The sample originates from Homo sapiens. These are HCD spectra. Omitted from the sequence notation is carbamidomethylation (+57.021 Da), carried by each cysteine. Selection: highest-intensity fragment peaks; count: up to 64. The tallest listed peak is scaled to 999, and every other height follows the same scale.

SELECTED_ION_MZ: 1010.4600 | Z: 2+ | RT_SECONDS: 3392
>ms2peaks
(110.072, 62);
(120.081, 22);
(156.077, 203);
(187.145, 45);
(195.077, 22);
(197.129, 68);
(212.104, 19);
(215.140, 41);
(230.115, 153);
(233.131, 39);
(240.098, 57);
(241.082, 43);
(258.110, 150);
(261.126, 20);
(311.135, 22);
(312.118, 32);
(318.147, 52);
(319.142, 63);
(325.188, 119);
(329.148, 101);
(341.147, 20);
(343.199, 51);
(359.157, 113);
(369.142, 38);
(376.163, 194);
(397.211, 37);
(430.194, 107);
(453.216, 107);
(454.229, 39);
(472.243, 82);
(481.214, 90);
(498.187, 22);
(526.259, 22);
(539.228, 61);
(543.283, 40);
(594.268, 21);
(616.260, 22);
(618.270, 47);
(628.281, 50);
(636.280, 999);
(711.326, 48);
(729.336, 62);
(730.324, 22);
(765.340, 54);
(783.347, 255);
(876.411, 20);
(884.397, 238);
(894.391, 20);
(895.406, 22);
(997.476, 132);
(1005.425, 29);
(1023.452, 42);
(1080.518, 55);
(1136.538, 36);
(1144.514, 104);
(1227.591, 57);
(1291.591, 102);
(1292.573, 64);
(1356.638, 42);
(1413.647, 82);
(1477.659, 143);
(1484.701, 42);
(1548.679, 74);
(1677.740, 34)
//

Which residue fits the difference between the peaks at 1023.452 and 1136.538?
The spacing of 113.086 matches leucine or isoleucine (L/I), whose residue mass is 113.084.

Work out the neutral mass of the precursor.
In daltons, 2018.905, from (m/z − 1.00728) × 2.

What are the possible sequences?
ITQEAGEFM[Oxidation]ITFPYGYH (90%)

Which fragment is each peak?
Imm-H at 110.07; Imm-F at 120.08; y1 at 156.08; a2 at 187.15; b2-H2O at 197.13; int. TQ-H2O at 212.10; b2 at 215.14; int. TQ at 230.12; int. M[Oxidation]I-CO at 233.13; int. QE-H2O at 240.10; int. QE at 258.11; int. M[Oxidation]I at 261.13; int. QEA-H2O at 311.14; int. PYG at 318.15; y2 at 319.14; b3-H2O at 325.19; int. QEA at 329.15; int. TQE-H2O at 341.15; b3 at 343.20; int. TQE at 359.16; y3 at 376.16; int. TQEA at 430.19; b4-H2O at 454.23; b4 at 472.24; int. PYGY at 481.21; b5-NH3 at 526.26; y4 at 539.23; b5 at 543.28; y5 at 636.28; b7-H2O at 711.33; b7 at 729.34; y12-H2O^2+ at 730.32; y6 at 783.35; b8 at 876.41; y7 at 884.40; y15-H2O^2+ at 894.39; y8 at 997.48; b9-H2O at 1005.43; b9 at 1023.45; y9-CH4SO at 1080.52; b10 at 1136.54; y9 at 1144.51; y10-CH4SO at 1227.59; y10 at 1291.59; y11-CH4SO at 1356.64; y12-CH4SO at 1413.65; y12 at 1477.66; y13 at 1548.68; y14 at 1677.74

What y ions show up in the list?
y1, y2, y3, y4, y5, y6, y7, y8, y9, y10, y12, y13 and y14.